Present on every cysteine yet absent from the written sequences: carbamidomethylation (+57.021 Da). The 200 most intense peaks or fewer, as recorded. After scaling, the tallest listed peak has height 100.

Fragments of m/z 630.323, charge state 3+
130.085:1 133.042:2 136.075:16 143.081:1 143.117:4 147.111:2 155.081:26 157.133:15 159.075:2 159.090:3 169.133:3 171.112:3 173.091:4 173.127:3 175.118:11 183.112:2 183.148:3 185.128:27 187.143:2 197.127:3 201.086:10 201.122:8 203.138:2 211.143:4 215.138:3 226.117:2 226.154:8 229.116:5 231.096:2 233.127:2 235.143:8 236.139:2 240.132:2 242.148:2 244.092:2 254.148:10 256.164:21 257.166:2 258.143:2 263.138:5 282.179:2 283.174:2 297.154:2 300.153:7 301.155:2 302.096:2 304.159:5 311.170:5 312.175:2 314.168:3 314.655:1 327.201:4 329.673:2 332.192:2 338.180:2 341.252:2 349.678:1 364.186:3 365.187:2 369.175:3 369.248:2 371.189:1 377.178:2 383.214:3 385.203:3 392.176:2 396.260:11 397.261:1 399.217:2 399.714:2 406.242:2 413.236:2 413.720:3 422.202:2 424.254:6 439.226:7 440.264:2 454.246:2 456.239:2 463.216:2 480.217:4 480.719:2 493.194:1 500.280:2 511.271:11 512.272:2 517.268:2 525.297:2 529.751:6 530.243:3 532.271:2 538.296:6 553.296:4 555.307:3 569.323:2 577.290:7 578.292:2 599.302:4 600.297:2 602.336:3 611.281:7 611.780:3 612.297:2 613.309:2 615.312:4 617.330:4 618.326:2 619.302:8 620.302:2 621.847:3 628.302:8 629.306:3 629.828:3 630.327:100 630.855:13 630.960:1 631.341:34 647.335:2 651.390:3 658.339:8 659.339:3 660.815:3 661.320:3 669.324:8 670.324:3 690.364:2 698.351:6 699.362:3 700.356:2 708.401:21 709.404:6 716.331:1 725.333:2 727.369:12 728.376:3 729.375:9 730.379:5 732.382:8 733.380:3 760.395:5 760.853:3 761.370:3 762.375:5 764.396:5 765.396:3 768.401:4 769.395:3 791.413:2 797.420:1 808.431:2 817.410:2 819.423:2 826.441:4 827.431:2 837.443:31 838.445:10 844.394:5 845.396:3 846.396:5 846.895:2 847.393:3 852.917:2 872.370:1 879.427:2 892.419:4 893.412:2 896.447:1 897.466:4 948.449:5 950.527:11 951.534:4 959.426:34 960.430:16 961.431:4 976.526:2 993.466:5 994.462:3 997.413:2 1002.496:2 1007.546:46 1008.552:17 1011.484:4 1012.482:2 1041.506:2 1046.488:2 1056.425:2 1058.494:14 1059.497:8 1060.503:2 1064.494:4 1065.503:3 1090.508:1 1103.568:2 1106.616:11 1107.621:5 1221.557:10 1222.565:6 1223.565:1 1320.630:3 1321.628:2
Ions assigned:
m/z 175.118: y1 +R
m/z 383.214: y3 +AH
m/z 454.246: y4 +A
m/z 511.271: y5 +G
m/z 658.339: y6 +F
m/z 329.673: y6 2+
m/z 729.375: y7 +A
m/z 844.394: y8 +D
m/z 959.426: y9 +N[+0.9840]
m/z 480.217: y9 2+
m/z 1058.494: y10 +V
m/z 529.751: y10 2+
m/z 1221.557: y11 +Y
m/z 611.281: y11 2+
m/z 1320.630: y12 +V
m/z 660.815: y12 2+
m/z 725.333: y13 2+ +E
m/z 760.853: y14 2+ +A
m/z 852.917: y16 2+ +AL
m/z 185.128: b2 +LA
m/z 256.164: b3 +A
m/z 369.248: b4 +L
m/z 569.323: b6 +AE
m/z 716.331: y13-H2O 2+
m/z 879.427: y17-H2O 2+
m/z 157.133: a2
m/z 341.252: a4
m/z 300.153: int. AEV
m/z 302.096: int. N[+0.9840]DA
m/z 314.168: int. LAE
m/z 327.201: int. AALA
m/z 385.203: int. ALAE
m/z 392.176: int. EVY
m/z 413.236: int. LAEV
m/z 463.216: int. AEVY
m/z 136.075: immonium Y
m/z 257.166: b3 13C
m/z 301.155: int. AEV 13C
m/z 480.719: y9 2+ 13C
m/z 512.272: y5 13C
m/z 611.780: y11 2+ 13C
m/z 659.339: y6 13C
m/z 661.320: y12 2+ 13C
m/z 730.379: y7 13C
m/z 845.396: y8 13C
m/z 960.430: y9 13C
m/z 961.431: y9 13C2
m/z 1059.497: y10 13C
m/z 1060.503: y10 13C2
m/z 1222.565: y11 13C
m/z 1223.565: y11 13C2
m/z 1321.628: y12 13C
Call: LAALAEVYVN[+0.9840]DAFGAAHR - high
PTMs: deamidation on N10
Molecular formula: C85H129N23O26
Backbone bonds with an ion: 15 of 17

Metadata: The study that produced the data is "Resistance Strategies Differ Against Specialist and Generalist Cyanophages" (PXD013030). The digesting enzyme was trypsin. Spectra were acquired by HCD fragmentation; the instrument was Q Exactive.